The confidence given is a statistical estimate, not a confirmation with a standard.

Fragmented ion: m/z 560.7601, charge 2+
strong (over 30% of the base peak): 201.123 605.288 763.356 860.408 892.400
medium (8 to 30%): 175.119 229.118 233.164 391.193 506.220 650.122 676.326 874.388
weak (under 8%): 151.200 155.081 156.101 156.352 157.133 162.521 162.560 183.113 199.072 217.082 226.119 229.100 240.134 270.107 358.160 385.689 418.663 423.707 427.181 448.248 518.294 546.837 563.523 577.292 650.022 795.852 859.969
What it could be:
  DIESAVDSER (0.99)
Modified residues: none; Molecular formula: C44H73N13O21; Monoisotopic mass: 1119.5044 Da; Precursor mass error: +1.1 ppm; Bonds covered: 7 of 9; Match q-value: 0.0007
Interpreted peaks: 763.356 y7 | 892.400 y8 | 201.123 a2 | 605.288 y5 | 506.220 y4 | 676.326 y6 | 391.193 y3 | 229.118 b2 | 874.388 y8-H2O | 175.119 y1 | 427.181 b4-H2O | 358.160 b3 | 217.082 internal-ES | 199.072 internal-ES-H2O

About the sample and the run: Sampled organism(s): Carassius carassius. Recorded for this sample: material: brain; extract: phosphopeptides (TiO2 enrichment). Enzyme: trypsin. Instrument = Q Exactive.